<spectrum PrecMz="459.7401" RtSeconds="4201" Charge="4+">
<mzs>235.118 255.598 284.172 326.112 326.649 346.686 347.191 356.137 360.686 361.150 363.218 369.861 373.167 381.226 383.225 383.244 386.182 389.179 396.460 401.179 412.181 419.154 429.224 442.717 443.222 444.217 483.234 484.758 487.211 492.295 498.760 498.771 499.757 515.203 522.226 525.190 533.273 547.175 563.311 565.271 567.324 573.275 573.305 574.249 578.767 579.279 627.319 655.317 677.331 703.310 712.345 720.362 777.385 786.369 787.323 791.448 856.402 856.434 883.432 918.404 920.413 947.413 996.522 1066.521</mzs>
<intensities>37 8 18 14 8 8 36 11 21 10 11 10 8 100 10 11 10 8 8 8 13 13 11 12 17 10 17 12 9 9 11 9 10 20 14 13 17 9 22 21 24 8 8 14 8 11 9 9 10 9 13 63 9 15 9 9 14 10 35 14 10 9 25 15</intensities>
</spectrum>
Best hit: PIWWHYLC(+57.02)ISVPHK
Posterior probability: 99%
Close rivals: none found
Formula: C90H126N22O18S
Calculated monoisotopic mass: 1834.9341 Da
Intensity explained: 35%
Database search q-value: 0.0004
Observed mass: 1834.931 Da
Fragment assignments: y2 284.172, b5++ 360.686, y3-H2O 363.218, y3 381.226, int. WHY 487.211, b7++ 498.760, y5 567.324, int. HYLC(+57.02) 574.249, b8++ 578.767, y10++ 627.319, b5 720.362, b6 883.432, b7 996.522

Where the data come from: Species of origin: Adineta vaga. Soluble protein extraction by Dounce lysis, dialysis, FASP tryptic digestion, nanoUHPLC (C18 25 cm) on timsTOF Pro (Bruker) nanoLC-MS/MS. Recorded for this sample: material: whole animal soluble protein extract. The digesting enzyme was trypsin. What were the spectra measured on? timsTOF Pro.